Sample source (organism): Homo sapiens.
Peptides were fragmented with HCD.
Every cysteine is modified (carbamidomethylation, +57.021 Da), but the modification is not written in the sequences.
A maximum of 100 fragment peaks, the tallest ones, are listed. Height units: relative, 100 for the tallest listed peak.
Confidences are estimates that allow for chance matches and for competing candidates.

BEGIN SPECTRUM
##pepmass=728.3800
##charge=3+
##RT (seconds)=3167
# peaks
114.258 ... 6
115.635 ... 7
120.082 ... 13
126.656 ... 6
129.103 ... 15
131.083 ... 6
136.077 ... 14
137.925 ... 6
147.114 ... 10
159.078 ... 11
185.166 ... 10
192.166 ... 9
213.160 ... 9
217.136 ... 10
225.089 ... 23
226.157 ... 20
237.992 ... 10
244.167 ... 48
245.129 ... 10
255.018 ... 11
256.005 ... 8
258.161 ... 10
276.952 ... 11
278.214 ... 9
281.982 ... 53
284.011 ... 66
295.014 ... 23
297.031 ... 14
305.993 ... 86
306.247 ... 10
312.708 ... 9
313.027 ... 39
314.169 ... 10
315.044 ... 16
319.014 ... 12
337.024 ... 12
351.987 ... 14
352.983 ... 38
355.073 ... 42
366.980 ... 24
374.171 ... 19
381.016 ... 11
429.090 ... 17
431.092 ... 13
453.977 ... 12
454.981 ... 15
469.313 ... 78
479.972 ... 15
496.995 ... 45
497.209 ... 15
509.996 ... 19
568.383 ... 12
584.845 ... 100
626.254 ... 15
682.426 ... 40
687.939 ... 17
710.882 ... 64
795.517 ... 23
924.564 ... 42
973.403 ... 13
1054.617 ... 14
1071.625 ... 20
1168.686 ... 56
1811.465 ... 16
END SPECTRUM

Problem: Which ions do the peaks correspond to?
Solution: 147.11: y1 +K | 244.17: y2 +P | 469.31: y4 +PK | 568.38: y5 +V | 682.43: y6 +N | 795.52: y7 +I | 924.56: y8 +E | 1071.63: y9 +F | 1168.69: y10 +P | 584.85: y10++ | 129.10: y1-H2O | 226.16: y2-H2O | 1054.62: y9-NH3 | 374.17: internal EPF | 120.08: immonium F

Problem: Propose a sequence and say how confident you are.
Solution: AAFHQIAM[+15.9949]EPFEINVPKPK
Match confidence: 90%
Close rivals: none

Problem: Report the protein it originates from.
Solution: Macrophage receptor MARCO (MARCO, Q9UEW3), residues 19 to 37.

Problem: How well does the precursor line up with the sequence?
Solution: Taking 728.3821 as the calculated m/z, the error equals -2.9 ppm.

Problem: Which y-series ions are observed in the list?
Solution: y1, y2, y4, y5, y6, y7, y8, y9 and y10.

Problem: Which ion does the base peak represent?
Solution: The ion observed at m/z 584.845 is y10++. It represents the last 10 residues (PFEINVPKPK), charge 2+.